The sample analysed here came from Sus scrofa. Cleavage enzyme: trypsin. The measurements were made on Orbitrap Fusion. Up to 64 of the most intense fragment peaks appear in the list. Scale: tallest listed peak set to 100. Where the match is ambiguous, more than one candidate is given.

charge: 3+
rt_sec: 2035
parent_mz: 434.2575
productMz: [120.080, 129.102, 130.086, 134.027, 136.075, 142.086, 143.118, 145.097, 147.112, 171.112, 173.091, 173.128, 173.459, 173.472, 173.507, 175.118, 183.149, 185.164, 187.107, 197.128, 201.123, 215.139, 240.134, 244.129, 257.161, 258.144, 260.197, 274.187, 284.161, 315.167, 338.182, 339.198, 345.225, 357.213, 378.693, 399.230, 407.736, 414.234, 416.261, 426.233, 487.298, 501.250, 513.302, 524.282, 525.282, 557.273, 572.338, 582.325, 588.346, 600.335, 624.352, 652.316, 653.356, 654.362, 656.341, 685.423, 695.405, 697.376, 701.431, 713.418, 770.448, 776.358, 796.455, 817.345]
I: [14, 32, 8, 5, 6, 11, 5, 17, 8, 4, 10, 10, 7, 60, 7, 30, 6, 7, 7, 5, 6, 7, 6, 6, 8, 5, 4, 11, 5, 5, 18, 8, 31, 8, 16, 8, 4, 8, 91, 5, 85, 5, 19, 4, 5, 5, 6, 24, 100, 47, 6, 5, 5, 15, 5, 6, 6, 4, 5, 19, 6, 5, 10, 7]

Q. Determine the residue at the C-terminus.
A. It is arginine (R).

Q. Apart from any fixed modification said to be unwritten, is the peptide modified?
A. None to report.

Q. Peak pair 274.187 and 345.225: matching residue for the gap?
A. A residue mass of 71.037, that of alanine (A), matches the observed gap of 71.038.

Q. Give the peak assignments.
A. 175.118 = y1 +R, 274.187 = y2 +V, 345.225 = y3 +A, 416.261 = y4 +A, 487.298 = y5 +A, 588.346 = y6 +T, 701.431 = y7 +I, 258.144 = b2 +KE, 357.213 = b3 +V, 414.234 = b4 +G, 513.302 = b5 +V, 600.335 = b6 +S, 713.418 = b7 +I, 407.736 = b8++ +T, 257.161 = y2-NH3, 399.230 = y4-NH3, 770.448 = y8-H2O, 240.134 = b2-H2O, 582.325 = b6-H2O, 695.405 = b7-H2O, 796.455 = b8-H2O, 572.338 = a6, 685.423 = a7, 143.118 = int AV-CO, 145.097 = int TA-CO, 171.112 = int AV, 173.091 = int TA, 173.128 = int SI-CO, 187.107 = int VS, 197.128 = int IT-H2O, 201.123 = int SI, 215.139 = int IT, 244.129 = int GVS, 315.167 = int TAAA

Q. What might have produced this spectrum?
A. KEVGVSITAAAVR
Probability correct: 0.99

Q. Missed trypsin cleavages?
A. 1, after K1.

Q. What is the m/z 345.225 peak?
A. The peak at m/z 345.225 is y3: the last 3 residues (AVR), charge 1+.

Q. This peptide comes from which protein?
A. Titin (A0A8D0P1X1), residues 855 to 867; number of other genes with the same peptide: 31.